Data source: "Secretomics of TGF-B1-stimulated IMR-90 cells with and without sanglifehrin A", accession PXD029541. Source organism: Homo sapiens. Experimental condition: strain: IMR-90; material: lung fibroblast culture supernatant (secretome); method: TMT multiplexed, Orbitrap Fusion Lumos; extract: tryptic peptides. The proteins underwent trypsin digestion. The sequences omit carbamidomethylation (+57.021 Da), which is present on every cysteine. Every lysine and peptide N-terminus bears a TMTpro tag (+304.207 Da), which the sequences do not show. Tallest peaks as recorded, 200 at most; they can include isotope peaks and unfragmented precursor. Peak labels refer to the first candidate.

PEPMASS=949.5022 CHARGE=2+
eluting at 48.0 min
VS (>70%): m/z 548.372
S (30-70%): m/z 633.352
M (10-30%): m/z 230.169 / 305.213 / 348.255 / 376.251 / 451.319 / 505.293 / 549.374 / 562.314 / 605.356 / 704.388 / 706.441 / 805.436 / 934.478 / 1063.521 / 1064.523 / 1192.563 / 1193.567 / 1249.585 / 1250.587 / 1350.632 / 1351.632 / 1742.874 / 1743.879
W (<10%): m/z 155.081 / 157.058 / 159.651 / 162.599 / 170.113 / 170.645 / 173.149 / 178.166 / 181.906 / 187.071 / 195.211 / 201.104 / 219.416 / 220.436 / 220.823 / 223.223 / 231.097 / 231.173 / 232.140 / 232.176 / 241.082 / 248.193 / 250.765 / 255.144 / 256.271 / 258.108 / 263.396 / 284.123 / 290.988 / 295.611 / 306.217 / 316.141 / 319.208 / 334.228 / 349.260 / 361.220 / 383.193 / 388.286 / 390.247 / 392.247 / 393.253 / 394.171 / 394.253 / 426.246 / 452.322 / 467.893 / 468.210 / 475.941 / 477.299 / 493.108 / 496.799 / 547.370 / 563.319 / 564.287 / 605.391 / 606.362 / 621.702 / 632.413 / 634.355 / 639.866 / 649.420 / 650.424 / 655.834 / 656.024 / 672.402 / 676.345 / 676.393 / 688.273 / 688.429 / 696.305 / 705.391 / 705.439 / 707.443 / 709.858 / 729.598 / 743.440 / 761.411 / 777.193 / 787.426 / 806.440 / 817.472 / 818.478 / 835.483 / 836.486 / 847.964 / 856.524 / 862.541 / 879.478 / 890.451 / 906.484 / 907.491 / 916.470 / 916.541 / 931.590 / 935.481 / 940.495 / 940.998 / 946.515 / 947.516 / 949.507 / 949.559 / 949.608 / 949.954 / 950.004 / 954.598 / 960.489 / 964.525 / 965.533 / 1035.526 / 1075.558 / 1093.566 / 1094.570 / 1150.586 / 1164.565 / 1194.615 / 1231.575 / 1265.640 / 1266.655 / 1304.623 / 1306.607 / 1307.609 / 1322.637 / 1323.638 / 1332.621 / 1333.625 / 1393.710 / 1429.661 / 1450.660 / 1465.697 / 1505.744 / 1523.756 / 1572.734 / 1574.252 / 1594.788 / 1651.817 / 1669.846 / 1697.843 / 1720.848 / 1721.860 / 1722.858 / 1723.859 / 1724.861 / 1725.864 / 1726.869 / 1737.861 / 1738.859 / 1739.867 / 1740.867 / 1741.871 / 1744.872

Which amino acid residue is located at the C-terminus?
Lysine, symbol K.

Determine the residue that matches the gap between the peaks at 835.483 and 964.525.
The gap is 129.042, which matches glutamate (E), residue mass 129.043.

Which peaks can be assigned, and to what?
451.32 y1, 548.37 y2, 649.42 y3, 706.44 y4, 835.48 y5, 964.53 y6, 1093.57 y7, 1194.62 y8, 1393.71 y11, 376.25 b1, 505.29 b2, 562.31 b3, 633.35 b4, 704.39 b5, 805.44 b6, 934.48 b7, 1063.52 b8, 1192.56 b9, 1249.59 b10, 1350.63 b11, 688.43 y4-H2O, 817.47 y5-H2O, 946.52 y6-H2O, 1075.56 y7-H2O, 787.43 b6-H2O, 916.47 b7-H2O, 1231.58 b10-H2O, 1332.62 b11-H2O, 1429.66 b12-H2O, 348.26 a1, 477.30 a2, 605.36 a4, 676.39 a5, 906.48 a7, 1035.53 a8, 1164.57 a9, 1322.64 a11, 940.50 parent-H2O++, 949.51 parent++, 187.07 internal EG, 231.10 internal TE, 258.11 internal EGA, 305.21 intact tag, 306.22 intact tag isotope, 349.26 a1 isotope, 452.32 y1 isotope, 549.37 y2 isotope, 563.32 b3 isotope, 606.36 a4 isotope, 634.36 b4 isotope, 650.42 y3 isotope, 705.39 b5 isotope, 707.44 y4 isotope, 806.44 b6 isotope, 818.48 y5-H2O isotope, 907.49 a7 isotope, 935.48 b7 isotope, 941.00 parent-H2O++ isotope, 947.52 y6-H2O isotope, 965.53 y6 isotope, 1064.52 b8 isotope, 1094.57 y7 isotope, 1193.57 b9 isotope, 1250.59 b10 isotope, 1323.64 a11 isotope, 1333.63 b11-H2O isotope, 1351.63 b11 isotope

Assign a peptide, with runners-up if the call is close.
1. AEGAATEEEGTPK [very high]

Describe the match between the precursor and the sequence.
Computed m/z 949.5036, giving -1.4 ppm error.

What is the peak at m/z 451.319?
The ion at m/z 451.319 is y1, corresponding to the last residue (K), charge 1+.